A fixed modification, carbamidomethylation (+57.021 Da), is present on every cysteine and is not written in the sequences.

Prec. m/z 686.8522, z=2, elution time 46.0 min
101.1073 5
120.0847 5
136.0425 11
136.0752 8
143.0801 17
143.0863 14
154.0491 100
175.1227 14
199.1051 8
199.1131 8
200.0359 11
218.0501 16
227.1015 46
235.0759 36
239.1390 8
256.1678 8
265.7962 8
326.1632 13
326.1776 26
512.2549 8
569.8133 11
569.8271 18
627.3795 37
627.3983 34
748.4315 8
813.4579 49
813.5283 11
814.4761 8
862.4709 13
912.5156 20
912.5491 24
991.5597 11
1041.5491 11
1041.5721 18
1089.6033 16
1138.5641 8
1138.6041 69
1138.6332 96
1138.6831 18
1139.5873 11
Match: SM(ox)PEVWPEIIR
Confidence: 0.99
Formula: C62H97N15O18S
Error: +3.0 ppm
Backbone bonds with an ion: 6 of 10
Stretches of unproven order: S1-M2, P7-I10
Interpreted peaks: 175.1227 = y1, 235.0759 = b2, 512.2549 = internal PEVW, 569.8133 = y9^2, 627.3795 = y5, 813.4579 = y6, 912.5156 = y7, 1041.5721 = y8, 1138.6332 = y9

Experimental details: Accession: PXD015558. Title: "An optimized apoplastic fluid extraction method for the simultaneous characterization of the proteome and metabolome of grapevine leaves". Origin (species): Vitis vinifera. Recorded for this sample: material: leaf apoplastic fluid; extract: apoplastic proteins, methanol/ammonium acetate precipitated, in-gel trypsin digest. Enzyme used for proteolysis: trypsin. The instrument used was TripleTOF 6600.